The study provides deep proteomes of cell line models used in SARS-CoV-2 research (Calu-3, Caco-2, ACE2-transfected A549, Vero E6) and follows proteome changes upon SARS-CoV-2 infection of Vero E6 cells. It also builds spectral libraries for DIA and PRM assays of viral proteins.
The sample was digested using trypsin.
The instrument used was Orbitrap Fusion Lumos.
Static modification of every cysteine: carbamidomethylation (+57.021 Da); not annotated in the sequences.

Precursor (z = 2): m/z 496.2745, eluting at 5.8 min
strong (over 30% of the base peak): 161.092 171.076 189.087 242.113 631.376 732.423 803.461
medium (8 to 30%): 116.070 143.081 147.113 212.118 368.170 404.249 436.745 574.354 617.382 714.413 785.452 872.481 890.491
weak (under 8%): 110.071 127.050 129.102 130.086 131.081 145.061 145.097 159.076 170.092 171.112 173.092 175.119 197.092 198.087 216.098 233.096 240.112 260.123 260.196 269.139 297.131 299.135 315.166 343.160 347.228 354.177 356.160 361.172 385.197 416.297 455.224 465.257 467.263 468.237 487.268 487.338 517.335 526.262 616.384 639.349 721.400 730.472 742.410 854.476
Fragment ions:
  127.050 GS-18 internal
  129.102 y1-18
  130.086 y1-17
  131.081 SA-28 internal
  145.061 GS internal
  145.097 AT-28 internal
  147.113 y1
  159.076 SA internal
  161.092 a2
  171.076 b2-18
  171.112 GL internal
  173.092 AT internal
  189.087 b2
  198.087 TGG-18 internal
  216.098 TGG internal
  242.113 b3-18
  260.123 b3
  260.196 y2
  315.166 GLGS internal
  343.160 b4-18
  347.228 y3
  361.172 b4
  404.249 y4
  436.745 y10-18(2+)
  487.268 prec-18(2+)
  517.335 y5
  574.354 y6
  631.376 y7
  714.413 y8-18
  732.423 y8
  785.452 y9-18
  803.461 y9
  872.481 y10-18
  890.491 y10
Ranked matches:
- TSATGGLGSIK (near certain, 99%)
Precursor error: -0.1 ppm | Matched intensity: 80% | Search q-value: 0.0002 | Precursor neutral mass: 990.534 Da